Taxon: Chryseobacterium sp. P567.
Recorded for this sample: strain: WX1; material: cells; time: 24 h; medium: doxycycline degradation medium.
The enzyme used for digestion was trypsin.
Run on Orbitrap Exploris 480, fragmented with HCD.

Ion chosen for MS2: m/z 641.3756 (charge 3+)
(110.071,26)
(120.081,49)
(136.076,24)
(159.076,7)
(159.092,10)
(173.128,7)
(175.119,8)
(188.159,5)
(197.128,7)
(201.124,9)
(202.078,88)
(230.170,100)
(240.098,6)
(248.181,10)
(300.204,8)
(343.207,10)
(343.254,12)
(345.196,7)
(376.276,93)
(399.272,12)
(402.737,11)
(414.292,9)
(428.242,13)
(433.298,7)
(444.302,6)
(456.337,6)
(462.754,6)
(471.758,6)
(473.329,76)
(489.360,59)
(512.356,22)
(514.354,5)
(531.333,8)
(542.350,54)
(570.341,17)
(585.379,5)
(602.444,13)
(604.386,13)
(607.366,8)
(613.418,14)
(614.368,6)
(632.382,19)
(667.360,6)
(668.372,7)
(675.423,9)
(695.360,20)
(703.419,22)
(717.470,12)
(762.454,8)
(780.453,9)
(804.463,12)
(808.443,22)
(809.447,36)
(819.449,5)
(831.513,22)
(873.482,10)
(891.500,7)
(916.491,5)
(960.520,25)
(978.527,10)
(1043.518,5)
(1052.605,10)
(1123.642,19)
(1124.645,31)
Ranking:
  [TMT6plex]-STLTATSSINDLIK[TMT6plex] [firm, 99%]
Modified residues: a TMT 6/10/11-plex tag on the N-terminus and a TMT 6/10/11-plex tag on K14; Calculated mass: 1921.1138 Da; Precursor mass error: -4.6 ppm; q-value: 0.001; From protein: DNA polymerase III subunit alpha (EU348_08410, A0A411DLM8); Measured neutral mass: 1921.105 Da
Fragment annotation: 230.17 -> cleaved tag, 376.28 -> y(1), 489.36 -> y(2), 960.52 -> b(8)-H2O, 703.42 -> b(5), 831.51 -> y(5), 632.38 -> b(4), 602.44 -> y(3), 604.39 -> a(4), 804.46 -> b(6), 717.47 -> y(4), 978.53 -> b(8), 873.48 -> b(7)-H2O, 675.42 -> a(5), 531.33 -> b(3), 891.50 -> b(7), 614.37 -> b(4)-H2O